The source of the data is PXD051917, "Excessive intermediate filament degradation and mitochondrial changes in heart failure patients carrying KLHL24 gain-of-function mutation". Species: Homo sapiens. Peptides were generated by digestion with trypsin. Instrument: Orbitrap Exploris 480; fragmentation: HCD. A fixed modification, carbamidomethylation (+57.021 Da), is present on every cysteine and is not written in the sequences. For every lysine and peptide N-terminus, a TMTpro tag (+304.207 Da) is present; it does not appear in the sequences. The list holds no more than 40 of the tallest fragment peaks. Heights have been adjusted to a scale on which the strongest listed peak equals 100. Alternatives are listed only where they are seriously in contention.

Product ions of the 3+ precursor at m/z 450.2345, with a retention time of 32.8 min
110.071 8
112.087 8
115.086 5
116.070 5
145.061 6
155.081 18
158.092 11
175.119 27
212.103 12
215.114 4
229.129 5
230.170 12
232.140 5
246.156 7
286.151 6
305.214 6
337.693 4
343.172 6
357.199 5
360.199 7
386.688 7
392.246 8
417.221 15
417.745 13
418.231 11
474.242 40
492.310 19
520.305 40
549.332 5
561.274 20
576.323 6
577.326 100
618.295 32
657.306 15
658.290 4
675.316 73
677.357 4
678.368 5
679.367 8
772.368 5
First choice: SGAGPGGSGGGGAR (0.99)
Modified residues: only the fixed ones
Formula: C47[13C]7H90N18[15N]2O20
Mass error: +0.1 ppm
Share of listed intensity explained: 84%
Source protein: Translation initiation factor eIF2B subunit epsilon (EIF2B5, Q13144)
Neutral mass: 1347.682 Da
Identified fragments: 577.326 = b4; 675.316 = y9; 520.305 = b3; 474.242 = y6; 618.295 = y8; 175.119 = y1; 561.274 = y7; 492.310 = a3; 155.081 = int GP; 657.306 = y9-H2O; 417.221 = y5; 212.103 = int GPG; 158.092 = y1-NH3; 392.246 = b1; 112.087 = Imm-R-NH3; 386.688 = y10²⁺; 246.156 = y2; 360.199 = y4; 305.214 = cleaved tag; 286.151 = y3-NH3; 145.061 = int GS; 343.172 = y4-NH3; 772.368 = y10; 549.332 = a4; 229.129 = y2-NH3; 658.290 = y9-NH3